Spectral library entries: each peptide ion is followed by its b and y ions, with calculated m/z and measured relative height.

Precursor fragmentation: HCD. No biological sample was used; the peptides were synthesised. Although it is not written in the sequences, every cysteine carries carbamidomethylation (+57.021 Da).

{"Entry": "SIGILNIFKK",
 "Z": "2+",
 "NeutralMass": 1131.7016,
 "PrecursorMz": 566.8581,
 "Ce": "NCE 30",
 "moz": [147.113, 201.123, 258.145, 275.208, 371.229, 381.747, 422.276, 466.800, 484.313, 762.487, 932.593],
 "I": [12, 26, 21, 9, 6, 4, 7, 32, 5, 37, 100],
 "ion": ["y1", "b2", "b3", "y2", "b4", "y6^2", "y3", "y8^2", "b5", "y6", "y8"]}

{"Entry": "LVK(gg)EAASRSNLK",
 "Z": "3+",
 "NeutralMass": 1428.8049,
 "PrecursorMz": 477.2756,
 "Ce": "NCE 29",
 "moz": [147.113, 213.160, 260.197, 388.225, 423.743, 455.298, 488.265, 585.815, 609.333, 642.357, 658.868, 704.405, 775.442, 846.479, 975.522],
 "I": [11, 10, 2, 2, 7, 4, 18, 4, 100, 2, 41, 3, 6, 9, 7],
 "ion": ["y1", "b2", "y2", "y7^2", "y8^2", "b3", "y9^2", "b10^2", "y10^2", "b11^2", "y11^2", "y6", "y7", "y8", "y9"]}

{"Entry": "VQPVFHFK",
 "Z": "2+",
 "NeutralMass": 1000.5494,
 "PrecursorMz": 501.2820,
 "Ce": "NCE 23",
 "moz": [228.134, 387.719, 578.309, 774.430],
 "I": [46, 18, 2, 100],
 "ion": ["b2", "y6^2", "y4", "y6"]}

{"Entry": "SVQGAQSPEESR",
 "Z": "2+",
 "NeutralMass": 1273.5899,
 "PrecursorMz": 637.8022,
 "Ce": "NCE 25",
 "moz": [175.119, 187.108, 262.151, 315.166, 372.188, 391.194, 443.225, 520.236, 544.752, 571.283, 594.286, 617.289, 658.315, 704.321, 832.380, 903.417, 960.438, 1088.497],
 "I": [2, 21, 7, 25, 8, 3, 12, 1, 100, 8, 3, 37, 7, 42, 31, 11, 53, 12],
 "ion": ["y1", "b2", "y2", "b3", "b4", "y3", "b5", "y4", "y10^2", "b6", "y11^2", "y5", "b7", "y6", "y7", "y8", "y9", "y10"]}

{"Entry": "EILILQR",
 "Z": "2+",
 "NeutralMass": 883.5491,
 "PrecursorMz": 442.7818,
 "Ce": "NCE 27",
 "moz": [175.119, 243.134, 265.176, 303.178, 321.719, 356.218, 416.262, 529.346, 642.430, 755.514],
 "I": [8, 19, 3, 18, 4, 6, 100, 57, 73, 1],
 "ion": ["y1", "b2", "y4^2", "y2", "y5^2", "b3", "y3", "y4", "y5", "y6"]}

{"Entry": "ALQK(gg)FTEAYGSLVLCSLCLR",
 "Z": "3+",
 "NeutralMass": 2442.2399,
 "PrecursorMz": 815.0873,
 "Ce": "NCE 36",
 "moz": [175.119, 185.128, 288.203, 313.187, 448.234, 555.325, 561.318, 648.350, 702.393, 803.441, 808.380, 921.464, 1003.521, 1020.533, 1133.617, 1166.584, 1220.649, 1277.670, 1310.638],
 "I": [18, 9, 7, 8, 18, 5, 16, 43, 5, 5, 92, 100, 12, 56, 10, 5, 5, 13, 7],
 "ion": ["y1", "b2", "y2", "b3", "y3", "b4", "y4", "y5", "b5", "b6", "y6", "y7", "b8", "y8", "y9", "b9", "y10", "y11", "b11"]}

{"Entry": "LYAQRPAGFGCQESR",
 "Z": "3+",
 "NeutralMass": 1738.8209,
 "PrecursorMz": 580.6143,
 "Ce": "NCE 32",
 "moz": [175.119, 262.151, 277.155, 391.194, 519.252, 554.746, 632.796, 679.283, 696.826, 732.344, 736.304, 813.876, 857.463, 940.394, 1108.484],
 "I": [1, 5, 7, 1, 3, 1, 4, 2, 9, 100, 5, 38, 1, 1, 4],
 "ion": ["y1", "y2", "b2", "y3", "y4", "y10^2", "y11^2", "y5", "y12^2", "y13^2", "y6", "y14^2", "b8", "y8", "y10"]}

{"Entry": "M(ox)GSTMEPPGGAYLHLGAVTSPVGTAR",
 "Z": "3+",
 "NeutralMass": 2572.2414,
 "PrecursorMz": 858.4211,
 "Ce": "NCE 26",
 "moz": [205.064, 292.096, 393.144, 524.184, 600.346, 633.352, 653.227, 687.378, 723.313, 788.426, 863.965, 887.495, 912.492, 958.532, 961.018, 1015.553, 1025.539, 1091.060, 1128.637, 1141.583, 1265.696],
 "I": [9, 3, 2, 3, 2, 2, 7, 2, 2, 4, 4, 2, 10, 2, 100, 8, 9, 5, 4, 8, 3],
 "ion": ["b2", "b3", "b4", "b5", "y6", "y13^2", "b6", "y7", "b14^2", "y8", "y18^2", "y9", "y19^2", "y10", "y20^2", "y11", "y21^2", "y22^2", "y12", "y23^2", "y13"]}

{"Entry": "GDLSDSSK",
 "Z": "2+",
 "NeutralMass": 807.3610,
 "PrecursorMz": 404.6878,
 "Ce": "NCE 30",
 "moz": [147.113, 173.056, 234.145, 286.140, 318.664, 321.177, 373.172, 436.204, 523.236, 636.320],
 "I": [22, 15, 16, 4, 4, 26, 2, 27, 100, 40],
 "ion": ["y1", "b2", "y2", "b3", "y6^2", "y3", "b4", "y4", "y5", "y6"]}

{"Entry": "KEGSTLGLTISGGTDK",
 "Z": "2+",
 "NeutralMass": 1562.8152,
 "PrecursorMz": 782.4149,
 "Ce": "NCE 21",
 "moz": [147.113, 258.145, 262.140, 477.230, 503.246, 564.262, 616.330, 673.352, 677.346, 709.362, 718.367, 778.394, 786.436, 887.483, 891.478, 948.500, 1000.567, 1061.584, 1087.599, 1306.685, 1417.717, 1435.728],
 "I": [67, 27, 18, 23, 13, 52, 85, 18, 29, 24, 67, 85, 67, 22, 27, 100, 43, 54, 20, 70, 48, 72],
 "ion": ["y1", "b2", "y2", "y5", "b5", "y6", "b6", "b7", "y7", "b15^2", "y15^2", "y8", "b8", "b9", "y9", "y10", "b10", "y11", "b11", "y14", "b15", "y15"]}

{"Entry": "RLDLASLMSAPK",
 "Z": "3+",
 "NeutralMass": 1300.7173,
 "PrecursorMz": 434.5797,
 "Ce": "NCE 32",
 "moz": [147.113, 244.166, 267.141, 270.192, 315.203, 367.199, 385.219, 402.235, 498.303, 533.275, 569.341, 646.359, 656.373, 733.391, 769.457, 804.428],
 "I": [16, 100, 3, 2, 16, 1, 80, 37, 68, 56, 35, 11, 39, 18, 15, 2],
 "ion": ["y1", "y2", "y5^2", "b2", "y3", "y7^2", "b3", "y4", "b4", "y5", "b5", "y6", "b6", "y7", "b7", "y8"]}

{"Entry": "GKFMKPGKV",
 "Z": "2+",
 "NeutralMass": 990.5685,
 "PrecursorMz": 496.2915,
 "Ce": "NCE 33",
 "moz": [186.124, 246.181, 303.203, 333.192, 400.255, 403.733, 437.752, 467.781, 528.350, 659.391, 689.380, 806.459],
 "I": [72, 8, 6, 20, 100, 7, 10, 7, 26, 38, 19, 83],
 "ion": ["b2", "y2", "y3", "b3", "y4", "y7^2", "b8^2", "y8^2", "y5", "y6", "b6", "y7"]}